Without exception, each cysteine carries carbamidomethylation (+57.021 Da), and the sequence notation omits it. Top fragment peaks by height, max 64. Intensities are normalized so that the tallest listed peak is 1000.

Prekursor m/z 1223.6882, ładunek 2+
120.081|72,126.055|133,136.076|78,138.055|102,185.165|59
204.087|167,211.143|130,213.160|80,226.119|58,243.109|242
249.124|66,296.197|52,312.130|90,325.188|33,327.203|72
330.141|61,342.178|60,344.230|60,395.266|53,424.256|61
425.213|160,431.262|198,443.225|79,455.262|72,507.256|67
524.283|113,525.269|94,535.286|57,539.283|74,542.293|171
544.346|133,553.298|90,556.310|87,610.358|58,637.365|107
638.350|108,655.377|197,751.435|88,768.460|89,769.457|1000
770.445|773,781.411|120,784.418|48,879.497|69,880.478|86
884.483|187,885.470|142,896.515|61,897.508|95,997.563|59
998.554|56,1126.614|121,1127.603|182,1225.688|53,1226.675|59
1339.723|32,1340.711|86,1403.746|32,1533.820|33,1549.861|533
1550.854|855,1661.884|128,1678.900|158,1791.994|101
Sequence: IVNQSLLQPLN(deam)VEIDPQIGQVK
Match confidence: 40%
Competing matches: IVNQSLLQPLNVEIDPQ(deam)IGQVK (prob. 40%); IVNQSLLQ(deam)PLNVEIDPQIGQVK (prob. 15%)
Observed mass: 2445.362 Da
Annotation, assuming the first:
120.081|72 "?",126.055|133 "?",136.076|78 "?",138.055|102 "?",185.165|59 "a_2"
204.087|167 "?",211.143|130 "internal PL",213.160|80 "b_2",226.119|58 "internal QP",243.109|242 "internal NQ"
249.124|66 "?",296.197|52 "?",312.130|90 "internal NQS-18",325.188|33 "?",327.203|72 "b_3"
330.141|61 "internal NQS",342.178|60 "internal VNQ",344.230|60 "?",395.266|53 "?",424.256|61 "?"
425.213|160 "?",431.262|198 "y_4",443.225|79 "internal NQSL",455.262|72 "b_4",507.256|67 "?"
524.283|113 "b_5-18",525.269|94 "b_5-17",535.286|57 "?",539.283|74 "?",542.293|171 "b_5"
544.346|133 "y_5",553.298|90 "?",556.310|87 "?",610.358|58 "?",637.365|107 "b_6-18"
638.350|108 "b_6-17",655.377|197 "b_6",751.435|88 "b_7-17",768.460|89 "b_7",769.457|1000 "y_7"
770.445|773 "?",781.411|120 "?",784.418|48 "?",879.497|69 "b_8-17",880.478|86 "?"
884.483|187 "y_8",885.470|142 "?",896.515|61 "b_8",897.508|95 "?",997.563|59 "y_9"
998.554|56 "?",1126.614|121 "y_10",1127.603|182 "?",1225.688|53 "y_11",1226.675|59 "?"
1339.723|32 "?",1340.711|86 "y_12",1403.746|32 "?",1533.820|33 "y_14-17",1549.861|533 "?"
1550.854|855 "y_14",1661.884|128 "y_15-17",1678.900|158 "y_15",1791.994|101 "y_16"

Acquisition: The biological source of the sample is Homo sapiens. Conditions of this sample: material: stimulated saliva; extract: LysC and trypsin digest; method: nano-LC C18 reversed phase, Q Exactive HF, top12 DDA HCD. Fragmentation mode: HCD.